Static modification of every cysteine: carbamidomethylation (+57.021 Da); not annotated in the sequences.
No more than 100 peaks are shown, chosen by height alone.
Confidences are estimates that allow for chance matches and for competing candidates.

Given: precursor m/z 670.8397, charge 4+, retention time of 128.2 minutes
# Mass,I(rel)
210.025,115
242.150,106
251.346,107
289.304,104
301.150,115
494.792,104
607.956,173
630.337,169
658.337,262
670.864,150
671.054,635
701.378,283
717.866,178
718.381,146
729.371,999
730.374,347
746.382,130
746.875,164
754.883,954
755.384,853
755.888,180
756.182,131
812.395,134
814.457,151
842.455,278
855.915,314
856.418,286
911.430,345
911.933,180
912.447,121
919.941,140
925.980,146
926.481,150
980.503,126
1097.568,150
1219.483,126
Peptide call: IREGMAALQSDPWQQELYRNFK
Est. probability: 90%
PTMs: none | Chemical formula: C119H182N34O35S | Theoretical neutral mass: 2679.3228 Da | Error: +2.6 ppm | Matched intensity: 68% | Bond coverage: 7 of 21 | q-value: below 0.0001 | Species: Homo sapiens | Measured neutral mass: 2679.330 Da
Ions assigned:
int(LQ)	242.150
a(6)	630.337
b(6)	658.337
a(7)	701.378
b(7)	729.371
b(7) iso1	730.374
y(11)²⁺	754.883
y(11)²⁺ iso1	755.384
y(11)²⁺ iso2	755.888
y(12)²⁺	812.395
a(8)	814.457
b(8)	842.455
y(13)²⁺	855.915
y(13)²⁺ iso1	856.418
y(14)-NH3²⁺	911.430
y(14)-NH3²⁺ iso1	911.933
y(14)²⁺	919.941
y(8)	1097.568

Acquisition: The study covers Homo sapiens and Mus musculus. Proteolytic enzyme: trypsin. Instrument of acquisition: Q Exactive.